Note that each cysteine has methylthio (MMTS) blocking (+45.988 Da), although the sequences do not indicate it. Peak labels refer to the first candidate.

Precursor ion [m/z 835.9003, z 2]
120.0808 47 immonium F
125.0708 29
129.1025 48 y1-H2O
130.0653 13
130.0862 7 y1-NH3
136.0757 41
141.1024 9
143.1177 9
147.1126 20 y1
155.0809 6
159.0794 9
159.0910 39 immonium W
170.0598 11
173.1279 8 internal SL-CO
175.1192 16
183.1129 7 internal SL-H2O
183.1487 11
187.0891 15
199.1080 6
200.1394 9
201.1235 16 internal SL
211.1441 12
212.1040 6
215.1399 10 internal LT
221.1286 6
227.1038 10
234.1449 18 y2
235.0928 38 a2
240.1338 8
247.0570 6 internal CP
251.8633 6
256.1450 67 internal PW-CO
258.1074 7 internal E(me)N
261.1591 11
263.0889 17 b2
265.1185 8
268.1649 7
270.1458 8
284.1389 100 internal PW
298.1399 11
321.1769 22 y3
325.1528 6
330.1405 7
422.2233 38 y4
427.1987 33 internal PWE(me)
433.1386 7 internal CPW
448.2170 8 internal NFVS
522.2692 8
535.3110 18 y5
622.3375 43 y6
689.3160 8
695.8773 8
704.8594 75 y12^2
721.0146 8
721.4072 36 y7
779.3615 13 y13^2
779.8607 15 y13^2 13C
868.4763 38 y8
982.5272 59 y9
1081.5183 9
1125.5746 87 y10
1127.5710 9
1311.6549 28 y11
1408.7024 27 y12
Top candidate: ICPWE(me)NFVSLTSSK
Est. probability: 0.90
Chemical formula: C75H115N17O22S2
Theoretical neutral mass: 1669.7844 Da
Cleavages seen: 13 of 13

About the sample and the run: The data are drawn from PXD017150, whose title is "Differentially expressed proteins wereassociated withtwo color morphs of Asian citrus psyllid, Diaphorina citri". Source species: Diaphorina citri. Proteolysis: trypsin. What were the spectra measured on? Q Exactive.